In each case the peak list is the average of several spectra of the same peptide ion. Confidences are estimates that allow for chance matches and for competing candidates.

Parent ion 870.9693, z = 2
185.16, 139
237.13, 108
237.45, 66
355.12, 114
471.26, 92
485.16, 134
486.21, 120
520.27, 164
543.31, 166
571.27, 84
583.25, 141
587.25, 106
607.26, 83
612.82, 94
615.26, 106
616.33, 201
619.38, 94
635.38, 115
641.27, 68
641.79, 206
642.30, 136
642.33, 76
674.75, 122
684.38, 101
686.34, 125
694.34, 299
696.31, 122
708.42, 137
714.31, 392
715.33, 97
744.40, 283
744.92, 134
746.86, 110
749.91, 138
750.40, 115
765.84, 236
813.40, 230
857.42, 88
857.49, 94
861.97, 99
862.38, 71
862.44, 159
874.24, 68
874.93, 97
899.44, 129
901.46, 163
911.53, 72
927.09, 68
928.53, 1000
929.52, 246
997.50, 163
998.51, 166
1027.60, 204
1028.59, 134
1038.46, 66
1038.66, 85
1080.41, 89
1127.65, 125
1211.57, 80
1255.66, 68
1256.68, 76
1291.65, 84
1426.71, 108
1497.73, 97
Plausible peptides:
* LEDGAEVVALKPC[+57.0215]ALR 99%
Modifications: carbamidomethylation on C13
Chemical formula: C75H129N21O24S
Bond coverage: 8 of 15
Order taken from the database: L1-E2, D3-A5, P12-R16
Interpreted peaks: 486.21 [b5], 587.25 [a6], 615.26 [b6], 616.33 [y5], 619.38 [y11-H2O++], 696.31 [b7-H2O], 714.31 [b7], 744.40 [y6], 749.91 [y14++], 813.40 [b8], 857.49 [y7], 861.97 [precursor-H2O++], 862.44 [precursor-NH3++], 911.53 [y8-NH3], 928.53 [y8], 929.52 [y8 13C], 997.50 [b10], 998.51 [b10 13C], 1027.60 [y9], 1255.66 [y11], 1256.68 [y11 13C]

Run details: Sample origin: Zea mays. Fragmentation type: CID.